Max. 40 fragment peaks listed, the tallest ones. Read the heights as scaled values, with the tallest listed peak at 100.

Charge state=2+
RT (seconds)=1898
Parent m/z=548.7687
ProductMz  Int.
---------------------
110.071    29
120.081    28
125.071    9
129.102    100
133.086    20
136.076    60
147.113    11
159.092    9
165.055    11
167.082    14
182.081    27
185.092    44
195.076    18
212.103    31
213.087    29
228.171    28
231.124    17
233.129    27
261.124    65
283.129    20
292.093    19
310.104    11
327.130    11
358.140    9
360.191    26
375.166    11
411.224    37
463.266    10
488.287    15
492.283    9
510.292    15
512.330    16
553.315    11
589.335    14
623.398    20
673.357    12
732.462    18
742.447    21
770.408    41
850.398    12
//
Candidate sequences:
- DPNPYVKTY | 99%
Modified residues: none; Elemental formula: C51H73N11O16; Theoretical neutral mass: 1095.5237 Da; Precursor error: -0.8 ppm; Matched intensity: 43%; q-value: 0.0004; Source protein: Phosphatidylinositol 4-phosphate 3-kinase C2 domain-containing subunit alpha (PIK3C2A, O00443); Location: 1591-1599; Stretches of unproven order: D1-P2
Interpreted peaks:
m/z 182.081: y1
m/z 283.129: y2
m/z 411.224: y3
m/z 510.292: y4
m/z 673.357: y5
m/z 770.408: y6
m/z 213.087: b2
m/z 327.130: b3
m/z 492.283: y4-18
m/z 195.076: b2-18
m/z 310.104: b3-17
m/z 185.092: a2
m/z 360.191: internal PYV
m/z 375.166: internal NPY
m/z 488.287: internal PYVK
m/z 589.335: internal PYVKT
m/z 136.076: immonium Y

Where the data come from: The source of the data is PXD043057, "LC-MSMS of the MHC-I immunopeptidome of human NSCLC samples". Source organism: Homo sapiens. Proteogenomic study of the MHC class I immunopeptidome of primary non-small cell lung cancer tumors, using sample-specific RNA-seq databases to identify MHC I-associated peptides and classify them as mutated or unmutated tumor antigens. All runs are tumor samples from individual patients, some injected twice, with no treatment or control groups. No enzymatic digestion preceded the measurement of these peptides. The mass spectrometer used for acquisition was orbitrap.